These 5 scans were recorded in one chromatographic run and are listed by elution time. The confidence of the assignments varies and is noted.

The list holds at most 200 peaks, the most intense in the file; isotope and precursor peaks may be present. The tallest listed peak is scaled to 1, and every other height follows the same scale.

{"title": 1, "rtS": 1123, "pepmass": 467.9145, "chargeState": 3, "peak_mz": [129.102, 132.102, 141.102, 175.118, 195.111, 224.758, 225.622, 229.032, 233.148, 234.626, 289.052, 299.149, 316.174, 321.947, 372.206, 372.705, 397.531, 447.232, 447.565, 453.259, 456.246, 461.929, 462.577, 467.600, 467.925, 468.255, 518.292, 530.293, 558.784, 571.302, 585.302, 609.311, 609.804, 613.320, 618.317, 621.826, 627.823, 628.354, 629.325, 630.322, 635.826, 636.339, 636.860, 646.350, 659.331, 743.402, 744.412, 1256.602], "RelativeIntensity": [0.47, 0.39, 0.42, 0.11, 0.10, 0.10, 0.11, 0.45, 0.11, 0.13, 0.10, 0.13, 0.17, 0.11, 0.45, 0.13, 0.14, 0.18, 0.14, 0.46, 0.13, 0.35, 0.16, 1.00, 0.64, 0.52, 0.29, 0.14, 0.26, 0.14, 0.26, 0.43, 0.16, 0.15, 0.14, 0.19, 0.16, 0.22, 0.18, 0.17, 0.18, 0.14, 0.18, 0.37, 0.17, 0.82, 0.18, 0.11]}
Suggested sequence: KTK(+57.02)DEPQRETL - unlikely, 30%; alternatively KTKD(+57.02)EPQRETL - unlikely, 30%; alternatively KTKDE(+57.02)PQRETL - unlikely, 10%; alternatively (+57.02)-KTKDEPQRETL - unlikely, 5%
Assigned peaks (top candidate): 132.102 y1, 233.148 y2, 518.292 y4, 646.350 y5, 743.402 y6, 372.206 y6++, 530.293 b4, 659.331 b5, 585.302 b9++, 635.826 b10++, 629.325 y5-NH3, 1256.602 y10-NH3, 372.705 y6++ isotope, 744.412 y6 isotope

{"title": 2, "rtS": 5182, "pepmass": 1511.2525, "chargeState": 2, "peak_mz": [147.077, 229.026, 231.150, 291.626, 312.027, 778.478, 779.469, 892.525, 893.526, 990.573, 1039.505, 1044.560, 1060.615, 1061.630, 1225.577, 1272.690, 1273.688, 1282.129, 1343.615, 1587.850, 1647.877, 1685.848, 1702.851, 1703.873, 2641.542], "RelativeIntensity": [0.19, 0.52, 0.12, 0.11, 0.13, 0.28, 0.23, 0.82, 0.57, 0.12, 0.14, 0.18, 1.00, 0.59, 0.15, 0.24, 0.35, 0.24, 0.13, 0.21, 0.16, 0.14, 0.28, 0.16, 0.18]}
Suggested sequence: KPTPIQLNPAPDGSAVN(+0.98)GTSSAETNLEALQ - possible, 45%; alternatively KPTPIQLNPAPDGSAVNGTSSAETN(+0.98)LEALQ - unlikely, 10%
Assigned peaks (top candidate): 147.077 y1, 778.478 b7, 892.525 b8, 1060.615 b10, 1272.690 b12, 893.526 b8 isotope, 1273.688 b12 isotope

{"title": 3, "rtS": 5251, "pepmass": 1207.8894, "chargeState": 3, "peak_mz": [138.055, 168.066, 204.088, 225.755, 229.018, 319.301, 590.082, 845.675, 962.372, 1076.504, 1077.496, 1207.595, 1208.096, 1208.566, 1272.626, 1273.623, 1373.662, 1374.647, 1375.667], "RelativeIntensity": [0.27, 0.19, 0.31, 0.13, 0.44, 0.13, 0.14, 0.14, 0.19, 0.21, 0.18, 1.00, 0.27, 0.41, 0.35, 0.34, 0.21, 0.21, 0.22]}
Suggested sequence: KAAADLMTYC(+57.02)DAHAC(+57.02)EDPLITPVPTSENPFRE isolated at M+2 - possible, 60%
Assigned peaks: 1076.504 y9, 1272.626 y11, 1373.662 y12, 962.372 b17++, 1273.623 y11 isotope

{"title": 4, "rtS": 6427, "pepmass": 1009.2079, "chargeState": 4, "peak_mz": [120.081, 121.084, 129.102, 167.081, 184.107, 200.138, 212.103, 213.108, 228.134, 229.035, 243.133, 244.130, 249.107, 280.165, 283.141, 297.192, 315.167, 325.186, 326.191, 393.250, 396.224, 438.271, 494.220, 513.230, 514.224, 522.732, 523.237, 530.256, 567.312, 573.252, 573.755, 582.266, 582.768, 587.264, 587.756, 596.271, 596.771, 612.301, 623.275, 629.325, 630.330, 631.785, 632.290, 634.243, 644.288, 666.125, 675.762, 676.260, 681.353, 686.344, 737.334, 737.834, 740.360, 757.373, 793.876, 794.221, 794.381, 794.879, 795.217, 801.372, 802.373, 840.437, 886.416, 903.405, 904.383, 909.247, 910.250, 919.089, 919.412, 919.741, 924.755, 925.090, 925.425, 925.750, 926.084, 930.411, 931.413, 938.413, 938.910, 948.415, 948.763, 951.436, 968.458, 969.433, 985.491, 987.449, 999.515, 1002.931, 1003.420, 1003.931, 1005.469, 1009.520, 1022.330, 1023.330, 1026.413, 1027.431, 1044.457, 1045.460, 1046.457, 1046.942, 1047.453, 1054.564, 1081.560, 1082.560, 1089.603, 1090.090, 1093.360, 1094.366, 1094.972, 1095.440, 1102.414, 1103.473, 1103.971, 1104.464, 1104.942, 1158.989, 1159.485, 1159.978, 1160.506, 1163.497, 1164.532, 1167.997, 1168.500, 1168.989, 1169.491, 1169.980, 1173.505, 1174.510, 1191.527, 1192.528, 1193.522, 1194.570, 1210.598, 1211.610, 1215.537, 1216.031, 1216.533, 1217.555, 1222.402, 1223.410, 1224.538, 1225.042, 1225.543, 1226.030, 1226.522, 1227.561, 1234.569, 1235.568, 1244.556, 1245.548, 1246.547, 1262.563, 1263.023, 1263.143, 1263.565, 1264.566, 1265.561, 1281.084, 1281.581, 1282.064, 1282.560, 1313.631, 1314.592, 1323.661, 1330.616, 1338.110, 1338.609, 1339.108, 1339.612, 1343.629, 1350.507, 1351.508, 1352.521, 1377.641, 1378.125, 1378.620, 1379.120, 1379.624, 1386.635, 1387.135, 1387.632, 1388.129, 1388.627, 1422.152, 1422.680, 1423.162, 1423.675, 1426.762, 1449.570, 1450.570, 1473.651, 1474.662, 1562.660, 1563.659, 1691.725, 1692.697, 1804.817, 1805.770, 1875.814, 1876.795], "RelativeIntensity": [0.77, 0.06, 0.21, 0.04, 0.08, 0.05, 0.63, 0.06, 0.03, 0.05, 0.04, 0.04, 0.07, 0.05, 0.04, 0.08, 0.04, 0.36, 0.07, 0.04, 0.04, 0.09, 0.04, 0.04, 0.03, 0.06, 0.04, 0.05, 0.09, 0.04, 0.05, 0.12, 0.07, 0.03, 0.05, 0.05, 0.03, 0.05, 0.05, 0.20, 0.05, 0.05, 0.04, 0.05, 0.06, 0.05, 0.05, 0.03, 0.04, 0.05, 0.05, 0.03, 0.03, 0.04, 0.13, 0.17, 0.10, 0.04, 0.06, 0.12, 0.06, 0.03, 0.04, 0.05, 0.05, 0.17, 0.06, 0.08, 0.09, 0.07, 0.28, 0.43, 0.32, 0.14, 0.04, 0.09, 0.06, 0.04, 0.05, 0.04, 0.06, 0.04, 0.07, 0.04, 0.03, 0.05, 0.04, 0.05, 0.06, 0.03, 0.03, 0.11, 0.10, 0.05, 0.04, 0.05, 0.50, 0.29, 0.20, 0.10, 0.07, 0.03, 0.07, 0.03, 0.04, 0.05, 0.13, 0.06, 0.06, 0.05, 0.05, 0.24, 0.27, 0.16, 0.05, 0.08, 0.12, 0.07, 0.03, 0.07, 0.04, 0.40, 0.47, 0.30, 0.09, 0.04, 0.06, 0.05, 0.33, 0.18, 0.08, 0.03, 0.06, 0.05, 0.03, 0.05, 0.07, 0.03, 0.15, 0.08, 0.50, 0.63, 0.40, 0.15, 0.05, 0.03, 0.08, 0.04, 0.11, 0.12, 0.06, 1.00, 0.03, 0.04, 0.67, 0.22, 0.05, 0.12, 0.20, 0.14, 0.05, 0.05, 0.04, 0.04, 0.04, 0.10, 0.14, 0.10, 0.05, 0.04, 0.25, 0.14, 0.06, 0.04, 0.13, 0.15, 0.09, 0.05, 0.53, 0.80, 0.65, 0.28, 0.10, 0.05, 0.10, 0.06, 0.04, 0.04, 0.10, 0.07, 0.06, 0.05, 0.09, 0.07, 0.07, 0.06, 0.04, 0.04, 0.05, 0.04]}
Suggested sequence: KDM(+15.99)LIAC(+57.02)NQTAEMSC(+57.02)NKVEESERLFQVENQSAQE isolated at M+1 - possible, 55%
Assigned peaks: 904.383 y8, 1191.527 b10, 596.271 b10++, 1262.563 b11, 631.785 b11++, 587.264 b10-H2O++, 587.756 b10-NH3++, 1244.556 b11-H2O, 1245.548 b11-NH3, 623.275 b11-NH3++, 1046.942 b18-H2O++, 1234.569 a11, 120.081 immonium F, 121.084 immonium F isotope, 596.771 b10++ isotope, 632.290 b11++ isotope, 1047.453 b18-H2O++ isotope, 1192.528 b10 isotope, 1193.522 b10 2nd isotope, 1235.568 a11 isotope, 1246.547 b11-NH3 isotope, 1263.565 b11 isotope, 1264.566 b11 2nd isotope, 1265.561 b11 3rd isotope

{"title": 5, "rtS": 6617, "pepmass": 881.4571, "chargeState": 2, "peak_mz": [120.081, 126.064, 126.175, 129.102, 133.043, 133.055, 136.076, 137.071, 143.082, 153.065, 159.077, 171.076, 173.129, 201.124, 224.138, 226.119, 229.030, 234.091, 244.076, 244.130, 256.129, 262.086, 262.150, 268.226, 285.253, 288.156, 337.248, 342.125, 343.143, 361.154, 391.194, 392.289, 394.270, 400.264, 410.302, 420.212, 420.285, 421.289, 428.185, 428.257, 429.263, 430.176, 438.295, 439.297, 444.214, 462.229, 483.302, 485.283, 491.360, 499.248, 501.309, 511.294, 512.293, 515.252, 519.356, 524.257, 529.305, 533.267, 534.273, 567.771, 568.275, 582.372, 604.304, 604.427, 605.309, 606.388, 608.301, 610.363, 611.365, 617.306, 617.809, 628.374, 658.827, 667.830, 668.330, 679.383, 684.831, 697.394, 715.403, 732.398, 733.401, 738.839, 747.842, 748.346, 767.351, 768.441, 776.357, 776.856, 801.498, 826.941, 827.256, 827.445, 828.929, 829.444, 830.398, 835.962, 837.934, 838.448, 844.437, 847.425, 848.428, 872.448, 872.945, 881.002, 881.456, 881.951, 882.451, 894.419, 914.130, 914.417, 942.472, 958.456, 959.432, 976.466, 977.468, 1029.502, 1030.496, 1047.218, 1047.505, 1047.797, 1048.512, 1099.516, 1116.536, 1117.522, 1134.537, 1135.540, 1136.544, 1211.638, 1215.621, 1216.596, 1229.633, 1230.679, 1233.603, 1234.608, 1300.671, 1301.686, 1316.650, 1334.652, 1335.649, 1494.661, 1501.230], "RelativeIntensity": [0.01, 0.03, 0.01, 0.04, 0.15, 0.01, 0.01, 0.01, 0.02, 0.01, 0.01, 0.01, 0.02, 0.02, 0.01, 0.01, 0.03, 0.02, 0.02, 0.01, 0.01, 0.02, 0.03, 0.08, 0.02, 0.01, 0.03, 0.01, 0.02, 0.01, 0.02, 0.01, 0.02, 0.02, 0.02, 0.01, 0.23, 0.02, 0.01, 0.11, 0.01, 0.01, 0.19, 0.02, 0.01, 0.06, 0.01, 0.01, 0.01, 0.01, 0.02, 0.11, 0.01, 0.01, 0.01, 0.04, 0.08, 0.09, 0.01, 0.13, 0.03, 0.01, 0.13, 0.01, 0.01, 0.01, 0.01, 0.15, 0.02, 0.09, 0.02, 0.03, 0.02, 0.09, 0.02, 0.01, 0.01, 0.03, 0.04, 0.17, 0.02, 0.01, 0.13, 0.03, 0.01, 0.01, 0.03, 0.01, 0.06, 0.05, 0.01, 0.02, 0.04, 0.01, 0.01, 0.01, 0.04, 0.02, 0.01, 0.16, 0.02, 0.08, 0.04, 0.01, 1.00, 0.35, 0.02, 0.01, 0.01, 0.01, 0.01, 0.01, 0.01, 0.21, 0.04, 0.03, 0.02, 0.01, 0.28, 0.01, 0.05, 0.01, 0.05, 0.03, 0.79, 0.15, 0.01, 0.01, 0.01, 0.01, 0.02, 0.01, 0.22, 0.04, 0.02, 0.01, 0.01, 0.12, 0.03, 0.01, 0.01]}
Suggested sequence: (+210.20)-GC(+57.02)TVSAEDKAAAERS - probable, 90%
Formula: C74H128N20O27S; Source protein: Guanine nucleotide-binding protein G(i) subunit alpha-2 (GNAI2, P04899); Protein positions: 2-16; Order not fixed by the main ion series: none
Assigned peaks: 262.150 y2, 391.194 y3, 462.229 y4, 533.267 y5, 604.304 y6, 732.398 y7, 847.425 y8, 976.466 y9, 1047.505 y10, 524.257 y10++, 1134.537 y11, 567.771 y11++, 1233.603 y12, 617.306 y12++, 1334.652 y13, 667.830 y13++, 747.842 y14++, 268.226 b1, 428.257 b2, 529.305 b3, 628.374 b4, 715.403 b5, 1229.633 b10, 1300.671 b11, 828.929 b14++, 444.214 y4-H2O, 515.252 y5-H2O, 830.398 y8-NH3, 958.456 y9-H2O, 959.432 y9-NH3, 1029.502 y10-H2O, 608.301 y12-H2O++, 1316.650 y13-H2O, 658.827 y13-H2O++, 738.839 y14-H2O++, 511.294 b3-H2O, 610.363 b4-H2O, 697.394 b5-H2O, 1211.638 b10-H2O, 400.264 a2, 501.309 a3, 872.448 precursor-H2O++, 881.456 precursor++, 143.082 int(AA), 159.077 int(SA), 173.129 int(TV-CO), 201.124 int(TV), 234.091 int(C(+57.02)T-CO), 244.076 int(C(+57.02)T-H2O), 244.130 int(DK), 262.086 int(C(+57.02)T), 288.156 int(TVS), 343.143 int(C(+57.02)TV-H2O), 361.154 int(C(+57.02)TV), 133.043 immonium C(cam), 429.263 b2 isotope, 512.293 b3-H2O isotope, 534.273 y5 isotope, 568.275 y11++ isotope, 605.309 y6 isotope, 611.365 b4-H2O isotope, 617.809 y12++ isotope, 668.330 y13++ isotope, 733.401 y7 isotope, 748.346 y14++ isotope, 848.428 y8 isotope, 872.945 precursor-H2O++ isotope, 881.951 precursor++ isotope, 882.451 precursor++ 2nd isotope, 977.468 y9 isotope, 1030.496 y10-H2O isotope, 1048.512 y10 isotope, 1135.540 y11 isotope, 1136.544 y11 2nd isotope, 1234.608 y12 isotope, 1335.649 y13 isotope

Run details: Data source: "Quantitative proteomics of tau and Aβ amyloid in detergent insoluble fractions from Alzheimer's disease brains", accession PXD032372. Origin (species): Homo sapiens. Sample details: material: frontal cortex; clinical group: Alzheimer's disease. Proteins were subjected to digestion with Lys-N. Which instrument and fragmentation? Orbitrap Eclipse and HCD.